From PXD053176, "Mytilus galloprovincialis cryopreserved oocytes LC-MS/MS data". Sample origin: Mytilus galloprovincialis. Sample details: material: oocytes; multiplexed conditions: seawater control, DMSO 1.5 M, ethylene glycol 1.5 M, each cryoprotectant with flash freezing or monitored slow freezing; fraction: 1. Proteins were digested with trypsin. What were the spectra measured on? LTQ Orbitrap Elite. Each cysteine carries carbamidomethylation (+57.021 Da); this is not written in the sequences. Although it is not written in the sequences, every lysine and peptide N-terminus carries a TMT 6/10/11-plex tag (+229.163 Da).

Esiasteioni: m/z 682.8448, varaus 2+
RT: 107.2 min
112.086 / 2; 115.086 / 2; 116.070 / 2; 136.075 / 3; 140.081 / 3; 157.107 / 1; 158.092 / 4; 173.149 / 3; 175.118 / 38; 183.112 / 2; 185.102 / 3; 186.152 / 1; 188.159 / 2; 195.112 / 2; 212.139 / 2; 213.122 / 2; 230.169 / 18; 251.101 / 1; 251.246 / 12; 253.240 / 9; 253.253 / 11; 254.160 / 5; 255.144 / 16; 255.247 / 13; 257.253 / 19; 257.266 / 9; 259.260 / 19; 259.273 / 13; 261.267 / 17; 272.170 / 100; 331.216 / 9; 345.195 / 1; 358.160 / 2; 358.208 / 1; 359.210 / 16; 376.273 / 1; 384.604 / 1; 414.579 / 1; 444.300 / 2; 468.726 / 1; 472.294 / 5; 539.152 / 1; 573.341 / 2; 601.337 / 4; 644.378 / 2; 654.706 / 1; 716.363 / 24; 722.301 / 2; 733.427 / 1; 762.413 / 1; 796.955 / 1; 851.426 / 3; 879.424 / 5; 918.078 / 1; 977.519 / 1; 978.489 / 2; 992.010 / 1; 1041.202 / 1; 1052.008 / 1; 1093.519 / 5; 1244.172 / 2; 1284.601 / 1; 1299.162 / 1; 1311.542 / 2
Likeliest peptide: ELEDYVDPR - firm, 99%
Molecular formula: C57[13C]4H94N13[15N]O21
Matched intensity: 60%
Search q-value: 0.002
Organism: Mytilus galloprovincialis
Fragment matches: 175.118 -> y_1 | 272.170 -> y_2 | 359.210 -> b_1 | 472.294 -> b_2 | 601.337 -> b_3 | 716.363 -> b_4 | 879.424 -> b_5 | 978.489 -> b_6 | 1093.519 -> b_7 | 157.107 -> y_1-18 | 158.092 -> y_1-17 | 254.160 -> y_2-18 | 255.144 -> y_2-17 | 331.216 -> a_1 | 444.300 -> a_2 | 573.341 -> a_3 | 851.426 -> a_5 | 358.160 -> int(LED) | 112.086 -> immonium R-17 | 136.075 -> immonium Y | 230.169 -> cleaved tag